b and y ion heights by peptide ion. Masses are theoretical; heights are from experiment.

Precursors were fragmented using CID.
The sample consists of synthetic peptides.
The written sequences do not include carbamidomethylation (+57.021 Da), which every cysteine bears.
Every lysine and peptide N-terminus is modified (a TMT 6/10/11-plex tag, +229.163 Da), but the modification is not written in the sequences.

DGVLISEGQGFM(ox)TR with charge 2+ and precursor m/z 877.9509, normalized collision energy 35
345.197; 100 b1
402.219; 4 b2
423.202; 1 y3
471.211; 2 y8++
501.287; 15 b3
570.270; 1 y4
571.269; 1 y10++
614.371; 21 b4
627.292; 2 y5
627.811; 2 y11++
727.455; 33 b5
755.350; 2 y6
812.372; 25 y7
814.487; 10 b6
941.415; 5 y8
943.530; 29 b7
1000.551; 4 b8
1028.447; 19 y9
1128.610; 9 b9
1141.531; 11 y10
1185.631; 2 b10
1254.615; 13 y11
1332.700; 5 b11
1353.683; 3 y12
1410.705; 87 y13
1479.735; 2 b12
1580.783; 2 b13

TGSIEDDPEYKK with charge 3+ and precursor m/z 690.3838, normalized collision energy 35
376.276; 2 y1
448.802; 4 y3++
561.850; 100 y5++
588.355; 2 b4
619.363; 6 y6++
676.877; 1 y7++
717.398; 1 b5
832.425; 5 b6
847.438; 1 b11++
869.967; 1 y11++
947.452; 34 b7

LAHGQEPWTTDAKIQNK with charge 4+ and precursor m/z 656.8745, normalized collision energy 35
276.179; 4 b3++
304.690; 3 b4++
343.254; 2 b1
368.719; 18 b5++
376.276; 8 y1
414.291; 8 b2
433.240; 43 b6++
481.766; 12 b7++
490.319; 8 y2
492.964; 2 y9+++
544.863; 7 y5++
551.350; 15 b3
554.991; 1 y10+++
574.806; 10 b8++
580.382; 25 y6++
587.342; 53 y11+++
608.372; 6 b4
618.377; 11 y3
625.330; 10 b9++
630.356; 23 y12+++
632.012; 14 b13+++
637.895; 14 y7++
669.707; 3 b14+++
673.042; 1 y13+++
675.854; 3 b10++
688.419; 26 y8++
692.049; 5 y14+++
712.393; 6 b15+++
731.461; 5 y4
733.367; 6 b11++
736.430; 6 b5
737.736; 4 y15+++
738.943; 46 y9++
750.407; 2 b16+++
761.415; 2 y16+++
768.886; 4 b12++
831.983; 11 y10++
865.473; 29 b6
880.509; 100 y11++
945.030; 10 y12++
1037.570; 2 y14++
1159.756; 2 y6

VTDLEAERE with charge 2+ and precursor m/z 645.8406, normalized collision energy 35
304.162; 13 y2
329.239; 11 b1
430.286; 5 b2
433.204; 2 y3
504.241; 34 y4
545.313; 100 b3
572.314; 24 b8++
633.284; 2 y5
658.397; 11 b4
746.368; 96 y6
787.440; 55 b5
858.477; 19 b6
861.395; 6 y7
962.443; 26 y8
987.520; 25 b7

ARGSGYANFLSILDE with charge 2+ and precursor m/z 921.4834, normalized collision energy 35
376.171; 1 y3
503.767; 6 b8++
576.288; 1 y5
577.301; 12 b9++
633.843; 18 b10++
677.359; 36 b11++
733.901; 18 b12++
790.443; 21 b13++
821.447; 2 b6
847.957; 100 b14++
892.484; 4 b7
1006.527; 6 b8
1153.595; 6 b9
1266.679; 12 b10
1353.711; 5 b11
1466.795; 5 b12

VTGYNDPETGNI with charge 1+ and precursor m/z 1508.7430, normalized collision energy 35
487.308; 1 b3
630.309; 2 y6
650.371; 4 b4
764.414; 8 b5
879.441; 100 b6
976.494; 1 b7
1105.536; 8 b8
1180.512; 2 y11
1206.584; 5 b9
1263.605; 4 b10
1377.648; 12 b11